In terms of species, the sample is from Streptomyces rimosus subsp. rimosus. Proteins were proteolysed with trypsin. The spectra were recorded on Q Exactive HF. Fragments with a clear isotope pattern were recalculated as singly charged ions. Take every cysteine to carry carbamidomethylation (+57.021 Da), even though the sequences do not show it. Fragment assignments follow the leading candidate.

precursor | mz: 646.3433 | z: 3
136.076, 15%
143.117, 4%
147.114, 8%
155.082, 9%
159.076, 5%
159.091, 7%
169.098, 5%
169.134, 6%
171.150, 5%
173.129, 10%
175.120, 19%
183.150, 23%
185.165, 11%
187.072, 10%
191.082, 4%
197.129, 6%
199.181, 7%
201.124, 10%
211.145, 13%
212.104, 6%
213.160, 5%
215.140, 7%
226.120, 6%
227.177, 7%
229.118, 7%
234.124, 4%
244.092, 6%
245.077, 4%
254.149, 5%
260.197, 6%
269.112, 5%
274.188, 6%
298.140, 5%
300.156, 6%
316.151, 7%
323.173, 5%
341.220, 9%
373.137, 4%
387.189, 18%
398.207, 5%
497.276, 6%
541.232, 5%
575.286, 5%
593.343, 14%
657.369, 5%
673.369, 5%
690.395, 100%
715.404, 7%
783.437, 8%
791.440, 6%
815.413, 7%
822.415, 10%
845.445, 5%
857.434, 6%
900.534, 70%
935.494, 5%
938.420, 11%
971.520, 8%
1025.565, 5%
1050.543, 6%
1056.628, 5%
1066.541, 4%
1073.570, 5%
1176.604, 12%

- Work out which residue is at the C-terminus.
  It is arginine (R).

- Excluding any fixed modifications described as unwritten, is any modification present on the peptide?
  None to report.

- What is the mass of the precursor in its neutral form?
  Applying (m/z − 1.00728) × 3 yields 1936.008 Da.

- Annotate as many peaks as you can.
  136.076 immonium Y; 155.082 internal-PG; 159.076 a2; 169.098 internal-PA; 169.134 internal-VP-CO; 175.120 y1; 183.150 internal-PL-CO; 187.072 b2; 197.129 internal-VP; 211.145 internal-PL; 226.120 internal-APG; 244.092 b3; 254.149 internal-GVP; 274.188 y2; 298.140 internal-EPA; 323.173 internal-PAPG; 373.137 b4; 398.207 internal-PGSVG; 497.276 internal-PGSVGV; 541.232 b6; 593.343 y5; 673.369 y6-NH3; 690.395 y6; 900.534 y8; 938.420 b11; 1056.628 y10

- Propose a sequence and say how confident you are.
  ADGEPAPGSVGVPLPGVYVR (confidence 99%)